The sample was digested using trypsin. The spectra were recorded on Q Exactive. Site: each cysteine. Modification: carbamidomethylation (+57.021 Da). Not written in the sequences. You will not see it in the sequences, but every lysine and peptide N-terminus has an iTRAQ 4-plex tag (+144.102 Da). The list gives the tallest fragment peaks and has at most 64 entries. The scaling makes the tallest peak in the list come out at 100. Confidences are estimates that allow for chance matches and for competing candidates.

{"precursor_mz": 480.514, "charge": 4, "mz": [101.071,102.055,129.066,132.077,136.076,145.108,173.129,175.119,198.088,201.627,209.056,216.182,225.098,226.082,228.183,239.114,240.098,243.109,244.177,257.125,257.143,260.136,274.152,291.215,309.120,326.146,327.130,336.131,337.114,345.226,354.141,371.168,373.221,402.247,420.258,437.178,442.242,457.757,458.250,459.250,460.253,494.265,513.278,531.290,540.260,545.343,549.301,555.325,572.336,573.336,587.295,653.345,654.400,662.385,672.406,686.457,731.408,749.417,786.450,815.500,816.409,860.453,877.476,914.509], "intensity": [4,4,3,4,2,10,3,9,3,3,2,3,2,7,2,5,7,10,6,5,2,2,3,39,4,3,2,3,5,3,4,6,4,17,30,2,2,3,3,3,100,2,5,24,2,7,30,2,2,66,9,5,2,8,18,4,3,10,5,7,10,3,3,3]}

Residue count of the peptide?
Number of residues: 14.

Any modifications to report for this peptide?
No, nothing to report.

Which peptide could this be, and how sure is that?
VTDLVNQQQSLEEK
Est. probability: 99%
Other candidates: -

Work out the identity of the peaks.
101.07 → Q immonium
102.06 → E immonium
145.11 → whole tag
201.63 → y_2-H2O++
216.18 → a_1
243.11 → internal NQ
244.18 → b_1
257.13 → internal QQ
291.22 → y_1
345.23 → b_2
371.17 → internal NQQ
402.25 → y_2-H2O
420.26 → y_2
442.24 → b_3-H2O
460.25 → b_3
494.27 → y_7-H2O++
531.29 → y_3-H2O
545.34 → a_4
549.30 → y_3
555.33 → b_4-H2O
573.34 → b_4
654.40 → b_5-H2O
662.39 → y_4
672.41 → b_5
731.41 → y_5-H2O
749.42 → y_5
786.45 → b_6
860.45 → y_6-NH3
877.48 → y_6
914.51 → b_7

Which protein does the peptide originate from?
Outer dense fiber protein 2 (Odf2, A3KGV1), residues 469 to 482.

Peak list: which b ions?
b1, b2, b3, b4, b5, b6 and b7.